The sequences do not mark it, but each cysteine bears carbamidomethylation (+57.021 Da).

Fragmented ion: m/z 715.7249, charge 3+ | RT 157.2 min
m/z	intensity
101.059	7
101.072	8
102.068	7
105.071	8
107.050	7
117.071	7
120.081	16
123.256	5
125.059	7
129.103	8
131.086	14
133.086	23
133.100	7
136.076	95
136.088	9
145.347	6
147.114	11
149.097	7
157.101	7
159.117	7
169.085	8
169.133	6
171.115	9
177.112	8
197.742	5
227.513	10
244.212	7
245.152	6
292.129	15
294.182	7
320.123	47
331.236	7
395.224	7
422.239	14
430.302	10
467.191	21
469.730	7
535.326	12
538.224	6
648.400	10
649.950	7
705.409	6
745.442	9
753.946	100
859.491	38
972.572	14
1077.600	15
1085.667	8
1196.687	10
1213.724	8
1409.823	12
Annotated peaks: imm Q (101.072) | imm F (120.081) | y1-H2O (129.103) | imm Y (136.076) | y1 (147.114) | a3 (292.129) | internal PPV (294.182) | b3 (320.123) | y3 (331.236) | internal PPVQ (422.239) | y4 (430.302) | b4 (467.191) | internal PPVQL (535.326) | b5 (538.224) | y13++ (705.409) | y7 (745.442) | y14++ (753.946) | y8 (859.491) | y9 (972.572) | y10 (1085.667) | y11-NH3 (1196.687) | y11 (1213.724) | y13 (1409.823)
Shortlist: {"[Formyl]-GAYFATPPVQLINSLDVALK": "85%"}
Formula: C100H157N23O29
Monoisotopic mass: 2144.1518 Da
Intensity explained: 68%
Bond coverage: 13 of 19
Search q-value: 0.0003
Measured neutral mass: 2144.153 Da
Order not shown by the fragments: G1-Y3, P8-V9, S14-D16, A18-L19

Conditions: The sample analysed here came from Saccharomyces cerevisiae. Sample conditions: material: mitochondria. The protein sample was treated with trypsin for digestion. The instrument used was Orbitrap Exploris 480.